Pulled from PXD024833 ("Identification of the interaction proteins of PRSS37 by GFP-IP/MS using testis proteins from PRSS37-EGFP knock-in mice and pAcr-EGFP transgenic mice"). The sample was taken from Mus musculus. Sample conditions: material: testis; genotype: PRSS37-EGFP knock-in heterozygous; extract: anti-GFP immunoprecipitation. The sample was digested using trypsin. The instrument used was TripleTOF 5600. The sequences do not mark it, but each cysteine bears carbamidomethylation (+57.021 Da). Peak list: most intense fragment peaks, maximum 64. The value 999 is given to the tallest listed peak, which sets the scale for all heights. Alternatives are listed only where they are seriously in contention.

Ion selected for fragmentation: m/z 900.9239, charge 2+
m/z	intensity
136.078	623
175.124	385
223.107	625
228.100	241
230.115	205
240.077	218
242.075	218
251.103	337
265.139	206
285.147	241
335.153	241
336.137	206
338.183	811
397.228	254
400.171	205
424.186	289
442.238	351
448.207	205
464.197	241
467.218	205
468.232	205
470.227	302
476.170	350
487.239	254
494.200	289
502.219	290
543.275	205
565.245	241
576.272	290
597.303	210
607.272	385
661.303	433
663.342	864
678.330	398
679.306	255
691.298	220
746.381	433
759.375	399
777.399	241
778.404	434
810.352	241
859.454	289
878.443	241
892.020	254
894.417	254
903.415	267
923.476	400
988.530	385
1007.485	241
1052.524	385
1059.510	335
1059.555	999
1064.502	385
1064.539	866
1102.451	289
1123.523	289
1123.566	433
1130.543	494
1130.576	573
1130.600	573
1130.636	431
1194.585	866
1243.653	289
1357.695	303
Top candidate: SYENLAAEIM[Oxidation]PVEYR
Conf.: 99%
PTMs: oxidation on M10; Formula: C79H121N19O27S; Precursor error: -3.7 ppm; From protein: Protein Hook homolog 1 (Hook1, Q8BIL5); Species: Mus musculus; Precursor neutral mass: 1799.833 Da
Fragment assignments: 338.183 [y2], 467.218 [y3], 663.342 [y5], 923.476 [y7], 1052.524 [y8], 1123.566 [y9], 1194.585 [y10], 251.103 [b2], 607.272 [b5], 746.381 [y6-CH4SO], 1059.555 [y9-CH4SO], 476.170 [b4-H2O], 223.107 [a2], 136.078 [imm(Y)]